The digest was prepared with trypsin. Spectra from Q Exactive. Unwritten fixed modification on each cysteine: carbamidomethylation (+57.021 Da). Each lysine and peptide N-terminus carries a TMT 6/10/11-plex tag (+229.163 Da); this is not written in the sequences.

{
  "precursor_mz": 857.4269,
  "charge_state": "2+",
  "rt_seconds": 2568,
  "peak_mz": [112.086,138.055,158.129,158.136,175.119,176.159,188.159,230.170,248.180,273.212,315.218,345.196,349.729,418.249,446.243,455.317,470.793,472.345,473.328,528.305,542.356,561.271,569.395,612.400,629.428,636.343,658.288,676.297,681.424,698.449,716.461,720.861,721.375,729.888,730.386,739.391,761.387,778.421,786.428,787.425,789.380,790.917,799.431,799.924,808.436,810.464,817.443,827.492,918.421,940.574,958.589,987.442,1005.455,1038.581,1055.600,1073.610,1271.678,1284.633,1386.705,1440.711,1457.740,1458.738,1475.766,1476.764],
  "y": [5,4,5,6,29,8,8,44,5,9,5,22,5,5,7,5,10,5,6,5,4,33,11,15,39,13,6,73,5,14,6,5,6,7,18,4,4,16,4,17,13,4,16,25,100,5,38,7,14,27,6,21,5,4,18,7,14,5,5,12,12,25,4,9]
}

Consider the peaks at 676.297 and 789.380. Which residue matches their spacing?
With a residue mass of 113.084, leucine or isoleucine (L/I) matches the gap of 113.083.

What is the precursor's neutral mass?
M = (m/z − 1.00728) × 2 = 1712.839 Da.

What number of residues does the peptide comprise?
Residues: 10.

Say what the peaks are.
| m/z | ion |
|---|---|
| 112.086 | Imm-R-NH3 |
| 175.119 | y1 |
| 230.170 | cleaved tag |
| 345.196 | b1 |
| 418.249 | a2 |
| 446.243 | b2 |
| 455.317 | internal PK |
| 470.793 | y6-H3PO4 2+ |
| 528.305 | y7-H3PO4 2+ |
| 561.271 | b3 |
| 612.400 | y3-NH3 |
| 629.428 | y3 |
| 636.343 | y9-H3PO4 2+ |
| 658.288 | b4-H2O |
| 676.297 | b4 |
| 698.449 | y4-H3PO4 |
| 721.375 | b9-H3PO4 2+ |
| 761.387 | a5 |
| 778.421 | y4-H2O |
| 789.380 | b5 |
| 808.436 | precursor-H3PO4 2+ |
| 827.492 | y5-H3PO4 |
| 918.421 | b6 |
| 940.574 | y6-H3PO4 |
| 987.442 | b7-H3PO4 |
| 1055.600 | y7-H3PO4 |
| 1271.678 | y9-H3PO4 |

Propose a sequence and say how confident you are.
DTDDIES(ph)PKR [confident]

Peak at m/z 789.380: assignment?
What appears at m/z 789.380 is b5, namely the first 5 residues (DTDDI), charge 1+.

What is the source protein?
LIM and calponin homology domains-containing protein 1 (LIMCH1, Q9UPQ0), residues 163 to 172.